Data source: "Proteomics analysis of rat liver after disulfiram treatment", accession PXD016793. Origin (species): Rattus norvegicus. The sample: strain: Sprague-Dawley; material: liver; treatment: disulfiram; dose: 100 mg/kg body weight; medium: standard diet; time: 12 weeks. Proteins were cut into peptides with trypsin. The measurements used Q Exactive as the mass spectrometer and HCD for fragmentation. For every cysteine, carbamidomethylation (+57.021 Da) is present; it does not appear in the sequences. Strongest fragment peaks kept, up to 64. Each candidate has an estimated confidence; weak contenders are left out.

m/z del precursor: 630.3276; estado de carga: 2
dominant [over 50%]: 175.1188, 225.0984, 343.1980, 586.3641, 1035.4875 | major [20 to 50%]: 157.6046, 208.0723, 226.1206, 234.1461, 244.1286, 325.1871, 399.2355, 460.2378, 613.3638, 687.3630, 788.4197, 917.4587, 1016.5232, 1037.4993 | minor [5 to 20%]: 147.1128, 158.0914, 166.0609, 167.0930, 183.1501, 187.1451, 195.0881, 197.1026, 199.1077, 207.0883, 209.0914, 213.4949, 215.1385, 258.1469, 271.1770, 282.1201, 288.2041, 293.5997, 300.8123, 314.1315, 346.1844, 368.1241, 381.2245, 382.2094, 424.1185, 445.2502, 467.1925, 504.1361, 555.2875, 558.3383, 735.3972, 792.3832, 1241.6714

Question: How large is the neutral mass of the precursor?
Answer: 1258.641 Da, the result of (m/z minus 1.00728) times 2.

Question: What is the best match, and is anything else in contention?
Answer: DKVETGGLPESK
Confidence: firm, 99%

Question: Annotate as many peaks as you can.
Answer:
y1 147.1128
b2-H2O 226.1206
y2 234.1461
b2 244.1286
b3-H2O 325.1871
b3 343.1980
y4 460.2378
b5-H2O 555.2875
y7 687.3630
y8 788.4197
y9 917.4587
y10 1016.5232

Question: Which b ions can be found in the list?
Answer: b2 and b3.

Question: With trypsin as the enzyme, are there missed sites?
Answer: 1, namely after K2.